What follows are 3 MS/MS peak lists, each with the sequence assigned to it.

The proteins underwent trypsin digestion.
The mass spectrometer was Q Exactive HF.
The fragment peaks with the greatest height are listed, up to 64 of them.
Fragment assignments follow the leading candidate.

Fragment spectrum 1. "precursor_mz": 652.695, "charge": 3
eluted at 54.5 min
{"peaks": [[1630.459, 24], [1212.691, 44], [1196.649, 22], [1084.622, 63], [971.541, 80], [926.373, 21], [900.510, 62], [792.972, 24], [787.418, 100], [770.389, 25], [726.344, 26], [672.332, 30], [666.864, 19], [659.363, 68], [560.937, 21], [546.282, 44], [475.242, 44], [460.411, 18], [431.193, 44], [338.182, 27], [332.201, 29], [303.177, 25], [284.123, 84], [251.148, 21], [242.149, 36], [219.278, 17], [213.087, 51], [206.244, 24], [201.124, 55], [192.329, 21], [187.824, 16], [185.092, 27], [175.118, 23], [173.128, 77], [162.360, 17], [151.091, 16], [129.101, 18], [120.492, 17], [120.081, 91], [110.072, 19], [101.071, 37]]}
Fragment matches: 175.118 is y1; 338.182 is y2; 475.242 is y3; 546.282 is y4; 659.363 is y5; 787.418 is y6; 900.510 is y7; 971.541 is y8; 1084.622 is y9; 1212.691 is y10; 201.124 is b2; 770.389 is y6-NH3; 173.128 is a2; 185.092 is int SP; 213.087 is int PD; 242.149 is int IQ; 284.123 is int PDA; 431.193 is int PDAF; 672.332 is int PDAFIQ; 101.071 is Q immonium; 110.072 is H immonium; 120.081 is F immonium
First choice: ISPDAFIQLALQLAHYR - 0.99
Monoisotopic mass: 1955.0629 Da; Share of listed intensity explained: 74%; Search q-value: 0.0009; Stretches of unproven order: I1-S2, P3-I7

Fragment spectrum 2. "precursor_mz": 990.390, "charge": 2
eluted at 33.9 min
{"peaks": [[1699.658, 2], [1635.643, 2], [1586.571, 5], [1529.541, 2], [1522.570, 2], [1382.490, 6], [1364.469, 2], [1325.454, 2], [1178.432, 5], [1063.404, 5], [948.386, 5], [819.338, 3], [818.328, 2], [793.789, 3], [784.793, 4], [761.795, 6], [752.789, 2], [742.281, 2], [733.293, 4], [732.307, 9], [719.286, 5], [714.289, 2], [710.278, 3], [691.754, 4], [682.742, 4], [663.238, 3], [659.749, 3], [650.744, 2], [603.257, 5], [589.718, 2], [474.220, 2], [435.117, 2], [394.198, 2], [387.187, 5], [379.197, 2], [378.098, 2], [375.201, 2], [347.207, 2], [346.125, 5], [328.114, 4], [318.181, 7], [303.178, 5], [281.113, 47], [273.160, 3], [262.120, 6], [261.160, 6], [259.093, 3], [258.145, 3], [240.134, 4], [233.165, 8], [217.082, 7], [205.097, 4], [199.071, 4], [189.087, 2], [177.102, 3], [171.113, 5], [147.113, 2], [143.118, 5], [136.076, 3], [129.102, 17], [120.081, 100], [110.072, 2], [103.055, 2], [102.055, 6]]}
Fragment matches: 281.113 is y2; 394.198 is y3; 258.145 is b2; 387.187 is b3; 474.220 is b4; 603.257 is b5; 732.307 is b6; 819.338 is b7; 1063.404 is b9; 1178.432 is b10; 589.718 is b10++; 1325.454 is b11; 663.238 is b11++; 1382.490 is b12; 691.754 is b12++; 1529.541 is b13; 1586.571 is b14; 793.789 is b14++; 1699.658 is b15; 240.134 is b2-H2O; 714.289 is b6-H2O; 1364.469 is b12-H2O; 682.742 is b12-H2O++; 1522.570 is b14-CH4SO; 784.793 is b14-H2O++; 143.118 is int GL-CO; 171.113 is int GL; 177.102 is int GF-CO; 189.087 is int ES-CO; 199.071 is int ES-H2O; 205.097 is int GF; 217.082 is int ES; 233.165 is int LF-CO; 259.093 is int EE; 261.160 is int LF; 262.120 is int GFG; 318.181 is int FGL; 328.114 is int EES-H2O; 346.125 is int EES; 375.201 is int GFGL; 102.055 is E immonium; 120.081 is F immonium
First choice: KEESEESDEDM[Oxidation]GFGLFD - 0.99
Monoisotopic mass: 1978.7626 Da; Share of listed intensity explained: 80%; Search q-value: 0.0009; Stretches of unproven order: K1-E2, D8-E9, F16-D17

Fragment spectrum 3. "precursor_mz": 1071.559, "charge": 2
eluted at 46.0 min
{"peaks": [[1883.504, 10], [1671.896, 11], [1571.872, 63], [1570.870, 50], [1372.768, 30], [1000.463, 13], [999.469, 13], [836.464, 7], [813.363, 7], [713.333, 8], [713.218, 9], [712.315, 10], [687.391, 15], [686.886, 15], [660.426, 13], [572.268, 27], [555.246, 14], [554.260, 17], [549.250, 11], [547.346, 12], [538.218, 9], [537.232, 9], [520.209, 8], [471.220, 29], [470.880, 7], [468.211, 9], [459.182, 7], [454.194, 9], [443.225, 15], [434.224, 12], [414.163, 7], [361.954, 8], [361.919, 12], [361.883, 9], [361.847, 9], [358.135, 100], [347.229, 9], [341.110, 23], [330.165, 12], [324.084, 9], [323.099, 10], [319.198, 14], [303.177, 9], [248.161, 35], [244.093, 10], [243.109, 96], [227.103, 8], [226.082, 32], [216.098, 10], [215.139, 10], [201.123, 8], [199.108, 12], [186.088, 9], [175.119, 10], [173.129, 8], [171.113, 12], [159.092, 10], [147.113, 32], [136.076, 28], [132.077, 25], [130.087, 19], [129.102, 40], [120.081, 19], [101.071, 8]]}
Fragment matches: 147.113 is y1; 248.161 is y2; 347.229 is y3; 547.346 is y5; 660.426 is y6; 1372.768 is y13; 686.886 is y13++; 1570.870 is y15; 836.464 is y16++; 243.109 is b2; 358.135 is b3; 471.220 is b4; 572.268 is b5; 129.102 is y1-H2O; 130.087 is y1-NH3; 226.082 is b2-NH3; 341.110 is b3-NH3; 454.194 is b4-NH3; 554.260 is b5-H2O; 555.246 is b5-NH3; 443.225 is a4; 171.113 is int TP-CO; 173.129 is int SI-CO; 199.108 is int TP; 201.123 is int SI; 215.139 is int LT; 216.098 is int QD-CO; 244.093 is int QD; 330.165 is int DLT; 101.071 is Q immonium; 687.391 is y13++ isotope; 1571.872 is y15 isotope
First choice: NQDLTPTPSEQASILSLVTK - 0.90
Monoisotopic mass: 2141.1216 Da; Share of listed intensity explained: 69%; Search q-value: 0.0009; Protein match: Interleukin enhancer binding factor 2 (ILF2, Q3HP17); Stretches of unproven order: N1-Q2, P6-T7, P8-I14, S16-L17